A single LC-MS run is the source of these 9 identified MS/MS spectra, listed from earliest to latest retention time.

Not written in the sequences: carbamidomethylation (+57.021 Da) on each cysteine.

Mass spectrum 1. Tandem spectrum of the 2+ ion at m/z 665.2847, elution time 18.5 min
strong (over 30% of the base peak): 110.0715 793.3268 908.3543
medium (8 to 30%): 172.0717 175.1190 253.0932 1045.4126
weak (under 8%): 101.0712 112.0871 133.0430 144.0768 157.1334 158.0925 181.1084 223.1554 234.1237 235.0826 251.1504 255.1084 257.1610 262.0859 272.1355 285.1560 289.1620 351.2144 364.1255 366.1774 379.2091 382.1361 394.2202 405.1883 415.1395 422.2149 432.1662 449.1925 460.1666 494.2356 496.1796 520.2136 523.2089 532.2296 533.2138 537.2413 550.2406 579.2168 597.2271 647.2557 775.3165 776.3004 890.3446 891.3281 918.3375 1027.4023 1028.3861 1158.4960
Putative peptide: (+43.01)-GALHDENTCNR
Assignment confidence: 99%
Competing matches: none found
Identified fragments: 110.07 is imm(H); 112.09 is imm(R-NH3); 133.04 is imm(C(cam)); 144.08 is a2+; 158.09 is y1-NH3+; 172.07 is b2+; 175.12 is y1+; 223.16 is int LH-CO; 251.15 is int LH; 253.09 is int HD; 257.16 is a3+; 262.09 is int TC; 272.14 is y2-NH3+; 285.16 is b3+; 289.16 is y2+; 364.13 is int HDE-H2O; 366.18 is int LHD; 382.14 is int HDE; 394.22 is a4+; 422.21 is b4+; 432.17 is y3-NH3+; 449.19 is y3+; 460.17 is int DENT; 496.18 is int HDEN; 523.21 is y8++; 532.23 is y4-H2O+; 533.21 is y4-NH3+; 537.24 is b5+; 550.24 is y4+; 647.26 is y5-NH3+; 775.32 is y6-H2O+; 776.30 is y6-NH3+; 793.33 is y6+; 890.34 is y7-H2O+; 891.33 is y7-NH3+; 908.35 is y7+; 1027.40 is y8-H2O+; 1028.39 is y8-NH3+; 1045.41 is y8+; 1158.50 is y9+

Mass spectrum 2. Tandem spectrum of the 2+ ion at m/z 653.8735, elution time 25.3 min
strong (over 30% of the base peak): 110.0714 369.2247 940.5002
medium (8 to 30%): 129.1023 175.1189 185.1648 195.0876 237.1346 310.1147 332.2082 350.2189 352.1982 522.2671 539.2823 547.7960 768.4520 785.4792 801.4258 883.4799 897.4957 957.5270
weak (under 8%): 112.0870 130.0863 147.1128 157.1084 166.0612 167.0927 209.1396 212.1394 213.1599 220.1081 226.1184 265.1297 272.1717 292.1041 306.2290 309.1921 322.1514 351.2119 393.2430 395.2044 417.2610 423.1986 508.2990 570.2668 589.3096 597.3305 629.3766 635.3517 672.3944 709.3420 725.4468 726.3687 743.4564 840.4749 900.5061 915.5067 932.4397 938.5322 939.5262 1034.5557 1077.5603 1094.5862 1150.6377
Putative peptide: LVHGDIFRPPR
Assignment confidence: 99%
Competing matches: none found
Identified fragments: 110.07 is imm(H); 112.09 is imm(R-NH3); 157.11 is y1-H2O+; 167.09 is int HG-CO; 175.12 is y1+; 185.16 is a2+; 195.09 is int HG; 209.14 is int VH-CO; 213.16 is b2+; 237.13 is int VH; 272.17 is y2+; 310.11 is int HGD; 332.21 is b3-H2O+; 350.22 is b3+; 351.21 is y3-H2O+; 352.20 is y3-NH3+; 369.22 is y3+; 393.24 is y6++; 417.26 is int IFR; 423.20 is int HGDI; 508.30 is y4-NH3+; 522.27 is b5+; 539.28 is y9-NH3++; 547.80 is y9++; 597.33 is y10++; 635.35 is b6+; 672.39 is y5+; 768.45 is y6-NH3+; 785.48 is y6+; 883.48 is y7-NH3+; 900.51 is y7+; 940.50 is y8-NH3+; 957.53 is y8+; 1077.56 is y9-NH3+; 1094.59 is y9+

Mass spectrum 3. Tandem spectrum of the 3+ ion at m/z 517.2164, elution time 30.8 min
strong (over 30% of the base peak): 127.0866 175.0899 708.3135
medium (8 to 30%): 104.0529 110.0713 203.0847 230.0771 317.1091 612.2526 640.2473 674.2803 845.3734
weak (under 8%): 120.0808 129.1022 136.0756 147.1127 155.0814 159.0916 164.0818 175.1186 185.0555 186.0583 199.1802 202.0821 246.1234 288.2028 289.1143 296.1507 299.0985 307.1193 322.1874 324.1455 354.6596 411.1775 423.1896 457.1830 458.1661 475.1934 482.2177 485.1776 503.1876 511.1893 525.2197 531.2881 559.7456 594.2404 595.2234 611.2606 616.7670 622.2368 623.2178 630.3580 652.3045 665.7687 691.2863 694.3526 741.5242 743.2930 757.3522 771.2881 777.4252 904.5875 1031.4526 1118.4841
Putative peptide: AMN(+0.98)NSWHPECFR
Assignment confidence: 95%
Competing matches: none found
Identified fragments: 104.05 is imm(M); 110.07 is imm(H); 120.08 is imm(F); 159.09 is imm(W); 175.09 is a2+; 175.12 is y1+; 202.08 is int NS; 203.08 is b2+; 230.08 is int N(+0.98)N; 296.15 is int WH-CO; 299.10 is int N(+0.98)NS-H2O; 317.11 is int N(+0.98)NS; 322.19 is y2+; 324.15 is int WH; 354.66 is y5++; 411.18 is int SWH; 423.19 is y6++; 482.22 is y3+; 503.19 is int N(+0.98)NSW; 525.22 is int NSWH; 559.75 is y8++; 611.26 is y4+; 616.77 is y9++; 665.77 is y10-NH3++; 674.28 is y10++; 691.29 is y5-NH3+; 708.31 is y5+; 845.37 is y6+; 1031.45 is y7+; 1118.48 is y8+

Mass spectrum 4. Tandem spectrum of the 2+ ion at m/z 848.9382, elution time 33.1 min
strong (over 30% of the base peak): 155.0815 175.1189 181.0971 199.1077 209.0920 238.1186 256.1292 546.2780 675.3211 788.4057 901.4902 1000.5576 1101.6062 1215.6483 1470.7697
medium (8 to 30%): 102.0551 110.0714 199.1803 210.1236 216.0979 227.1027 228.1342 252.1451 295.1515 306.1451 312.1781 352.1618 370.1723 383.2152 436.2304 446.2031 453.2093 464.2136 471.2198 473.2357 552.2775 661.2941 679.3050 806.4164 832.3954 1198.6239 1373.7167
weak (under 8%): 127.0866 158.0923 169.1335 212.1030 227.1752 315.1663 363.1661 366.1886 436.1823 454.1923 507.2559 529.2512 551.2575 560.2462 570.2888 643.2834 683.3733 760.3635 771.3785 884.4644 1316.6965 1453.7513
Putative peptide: EPPGTNTVILEYAHR
Assignment confidence: 99%
Competing matches: none found
Identified fragments: 102.06 is a1+; 110.07 is imm(H); 127.09 is int PG-CO; 155.08 is int PG; 158.09 is y1-NH3+; 175.12 is y1+; 199.11 is a2+; 199.18 is int IL-CO; 209.09 is b2-H2O+; 216.10 is int TN; 227.10 is b2+; 227.18 is int IL; 238.12 is int PGT-H2O; 256.13 is int PGT; 295.15 is y2-NH3+; 306.15 is b3-H2O+; 312.18 is y2+; 315.17 is int NTV; 363.17 is b4-H2O+; 366.19 is y3-NH3+; 370.17 is int PGTN; 383.22 is y3+; 464.21 is b5-H2O+; 471.22 is int PGTNT; 529.25 is y4-NH3+; 546.28 is y4+; 570.29 is int PGTNTV; 675.32 is y5+; 679.31 is b7-H2O+; 771.38 is y6-NH3+; 788.41 is y6+; 884.46 is y7-NH3+; 901.49 is y7+; 1000.56 is y8+; 1101.61 is y9+; 1198.62 is y10-NH3+; 1215.65 is y10+; 1316.70 is y11+; 1373.72 is y12+; 1453.75 is y13-NH3+; 1470.77 is y13+

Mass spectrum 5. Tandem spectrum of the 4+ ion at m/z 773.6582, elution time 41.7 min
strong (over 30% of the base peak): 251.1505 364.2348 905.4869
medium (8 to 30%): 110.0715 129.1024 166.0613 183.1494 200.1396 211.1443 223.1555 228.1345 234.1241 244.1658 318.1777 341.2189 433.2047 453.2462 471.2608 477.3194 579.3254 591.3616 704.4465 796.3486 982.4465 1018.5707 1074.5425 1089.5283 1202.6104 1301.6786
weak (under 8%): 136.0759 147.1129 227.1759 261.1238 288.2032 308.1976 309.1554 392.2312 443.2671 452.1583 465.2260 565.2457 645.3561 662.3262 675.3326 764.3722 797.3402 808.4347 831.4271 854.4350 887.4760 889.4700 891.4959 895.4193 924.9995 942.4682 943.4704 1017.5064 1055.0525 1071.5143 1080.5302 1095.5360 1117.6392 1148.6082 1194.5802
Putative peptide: LHLLNIGGSQDIHVVHFHGQTLLEN(+0.98)GNK
Assignment confidence: 90%
Competing matches: none found
Identified fragments: 110.07 is imm(H); 129.10 is y1-H2O+; 147.11 is y1+; 223.16 is a2+; 228.13 is int IGG; 251.15 is b2+; 318.18 is y3+; 341.22 is int LLN; 364.23 is b3+; 433.20 is y4+; 477.32 is b4+; 591.36 is b5+; 675.33 is y6+; 704.45 is b6+; 889.47 is y8+; 1074.54 is y10+; 1148.61 is b11+; 1194.58 is y22++

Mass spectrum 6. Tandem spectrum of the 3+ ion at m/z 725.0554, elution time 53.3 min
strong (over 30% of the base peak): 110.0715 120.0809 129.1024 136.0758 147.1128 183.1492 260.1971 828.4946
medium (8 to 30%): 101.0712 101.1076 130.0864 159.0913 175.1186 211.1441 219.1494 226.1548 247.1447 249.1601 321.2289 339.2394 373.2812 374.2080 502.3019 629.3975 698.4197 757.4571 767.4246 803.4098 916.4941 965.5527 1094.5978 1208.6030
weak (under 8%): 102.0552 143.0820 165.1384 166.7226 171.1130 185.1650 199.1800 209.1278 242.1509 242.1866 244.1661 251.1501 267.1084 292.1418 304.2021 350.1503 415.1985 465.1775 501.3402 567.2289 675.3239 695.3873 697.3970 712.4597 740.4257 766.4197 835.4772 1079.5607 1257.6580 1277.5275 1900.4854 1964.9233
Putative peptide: KPLYWDLYEHAQQQLLK
Assignment confidence: 99%
Competing matches: none found
Identified fragments: 101.07 is imm(Q); 101.11 is a1+; 102.06 is imm(E); 110.07 is imm(H); 129.10 is y1-H2O+; 130.09 is y1-NH3+; 136.08 is imm(Y); 147.11 is y1+; 159.09 is imm(W); 183.15 is int PL-CO; 209.13 is b2-NH3+; 211.14 is int PL; 226.15 is b2+; 242.15 is int QL; 242.19 is y2-H2O+; 260.20 is y2+; 267.11 is int EH; 321.23 is b3-H2O+; 339.24 is b3+; 350.15 is int YW; 373.28 is y3+; 374.21 is int PLY; 415.20 is int WDL; 465.18 is int YWD; 501.34 is y4+; 502.30 is b4+; 629.40 is y5+; 740.43 is y6-NH3+; 757.46 is y6+; 803.41 is b6+; 828.49 is y7+; 916.49 is b7+; 965.55 is y8+; 1079.56 is b8+; 1094.60 is y9+; 1208.60 is b9+; 1257.66 is y10+

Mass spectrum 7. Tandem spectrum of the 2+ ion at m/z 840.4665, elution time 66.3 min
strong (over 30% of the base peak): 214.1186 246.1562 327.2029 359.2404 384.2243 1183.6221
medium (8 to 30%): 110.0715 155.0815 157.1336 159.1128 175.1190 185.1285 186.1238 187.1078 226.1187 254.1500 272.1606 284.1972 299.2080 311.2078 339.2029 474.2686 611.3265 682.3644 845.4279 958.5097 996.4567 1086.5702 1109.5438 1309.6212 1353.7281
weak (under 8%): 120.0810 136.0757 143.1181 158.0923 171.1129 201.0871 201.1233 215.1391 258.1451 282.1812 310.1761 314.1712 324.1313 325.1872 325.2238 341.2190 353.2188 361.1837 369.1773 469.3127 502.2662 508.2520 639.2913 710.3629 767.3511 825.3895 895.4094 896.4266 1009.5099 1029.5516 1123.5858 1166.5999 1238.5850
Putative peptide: (+43.01)-GLLGLPGALYAHDALR
Assignment confidence: 99%
Competing matches: none found
Identified fragments: 110.07 is imm(H); 136.08 is imm(Y); 143.12 is int LG-CO; 155.08 is int PG; 157.13 is int AL-CO; 158.09 is y1-NH3+; 171.11 is int LG; 175.12 is y1+; 185.13 is int AL; 186.12 is a2+; 214.12 is b2+; 226.12 is int PGA; 284.20 is int LLG; 299.21 is a3+; 324.13 is int AHD; 325.19 is int GLPG; 327.20 is b3+; 339.20 is int LPGA; 359.24 is y3+; 384.22 is b4+; 474.27 is y4+; 502.27 is int PGALY; 611.33 is y5+; 682.36 is y6+; 845.43 is y7+; 958.51 is y8+; 1029.55 is y9+; 1086.57 is y10+; 1166.60 is y11-NH3+; 1183.62 is y11+; 1353.73 is y13+

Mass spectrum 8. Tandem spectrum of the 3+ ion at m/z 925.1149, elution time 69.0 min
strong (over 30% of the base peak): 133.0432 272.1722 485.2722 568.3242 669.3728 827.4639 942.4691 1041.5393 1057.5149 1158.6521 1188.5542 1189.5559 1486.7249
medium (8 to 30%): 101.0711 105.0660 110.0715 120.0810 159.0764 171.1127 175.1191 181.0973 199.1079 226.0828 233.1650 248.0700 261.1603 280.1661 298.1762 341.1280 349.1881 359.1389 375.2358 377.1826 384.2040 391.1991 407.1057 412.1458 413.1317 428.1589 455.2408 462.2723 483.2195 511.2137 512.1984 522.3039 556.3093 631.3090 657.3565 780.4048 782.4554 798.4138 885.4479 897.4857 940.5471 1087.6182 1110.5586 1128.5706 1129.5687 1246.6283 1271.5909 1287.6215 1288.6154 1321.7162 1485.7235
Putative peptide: VFHAITESGVSCPTVMCDIFFSLR
Assignment confidence: 99%
Competing matches: none found
Identified fragments: 110.07 is imm(H); 120.08 is imm(F); 133.04 is imm(C(cam)); 171.11 is int PT-CO; 175.12 is y1+; 181.10 is int PT-H2O; 199.11 is int PT; 233.17 is int IF-CO; 248.07 is int SC; 261.16 is int IF; 280.17 is int PTV-H2O; 298.18 is int PTV; 341.13 is int CPT-H2O; 359.14 is int CPT; 375.24 is y3+; 384.20 is b3+; 407.11 is int MCD; 455.24 is b4+; 522.30 is y4+; 568.32 is b5+; 669.37 is b6+; 780.40 is b7-H2O+; 782.46 is y6+; 798.41 is b7+; 885.45 is b8+; 897.49 is y7+; 942.47 is b9+; 1041.54 is b10+; 1057.51 is y8+; 1110.56 is b11-H2O+; 1128.57 is b11+; 1129.57 is b11+ 13C; 1188.55 is y9+; 1189.56 is y9+ 13C; 1287.62 is y10+; 1288.62 is y10+ 13C; 1485.72 is y12+; 1486.72 is y12+ 13C

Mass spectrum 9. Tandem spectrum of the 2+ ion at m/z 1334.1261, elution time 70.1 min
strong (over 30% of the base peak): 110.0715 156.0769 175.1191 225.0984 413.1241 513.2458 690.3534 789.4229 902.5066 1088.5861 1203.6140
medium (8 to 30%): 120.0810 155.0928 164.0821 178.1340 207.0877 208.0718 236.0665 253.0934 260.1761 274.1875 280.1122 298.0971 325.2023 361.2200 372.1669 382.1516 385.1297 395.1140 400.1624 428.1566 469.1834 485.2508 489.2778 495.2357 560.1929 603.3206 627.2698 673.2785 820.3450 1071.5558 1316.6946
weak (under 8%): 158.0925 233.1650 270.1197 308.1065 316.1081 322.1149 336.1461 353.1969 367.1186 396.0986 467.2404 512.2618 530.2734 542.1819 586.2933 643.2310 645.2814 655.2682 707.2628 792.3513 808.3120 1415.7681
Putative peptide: IFN(+0.98)HCFTGNCVIDWLVSNQSVR
Assignment confidence: 99%
Competing matches: none found
Identified fragments: 110.07 is imm(H); 120.08 is imm(F); 158.09 is y1-NH3+; 175.12 is y1+; 225.10 is int N(+0.98)H-CO; 233.17 is a2+; 253.09 is int N(+0.98)H; 274.19 is y2+; 280.11 is int CF-CO; 298.10 is int HC; 308.11 is int CF; 361.22 is y3+; 400.16 is int FN(+0.98)H; 413.12 is int N(+0.98)HC; 485.25 is a4+; 489.28 is y4+; 495.24 is b4-H2O+; 513.25 is b4+; 560.19 is int FN(+0.98)HC; 586.29 is y5-NH3+; 603.32 is y5+; 645.28 is a5+; 655.27 is b5-H2O+; 673.28 is b5+; 690.35 is y6+; 789.42 is y7+; 792.35 is a6+; 820.35 is b6+; 902.51 is y8+; 1071.56 is y9-NH3+; 1088.59 is y9+; 1203.61 is y10+; 1316.69 is y11+; 1415.77 is y12+

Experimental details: Sample from Homo sapiens. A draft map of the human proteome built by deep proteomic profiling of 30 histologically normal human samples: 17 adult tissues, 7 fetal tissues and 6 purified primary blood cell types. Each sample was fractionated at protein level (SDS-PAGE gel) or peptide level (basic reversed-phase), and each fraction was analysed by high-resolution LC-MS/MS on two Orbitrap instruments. Sample conditions: clinical group: histologically normal; time: adult; material: platelets; extract: basic reversed-phase peptide fractionation; method: basic reversed-phase fractionation, LTQ Orbitrap Velos; fraction: 02. The proteins were cleaved with trypsin. The peptide ions were fragmented by HCD.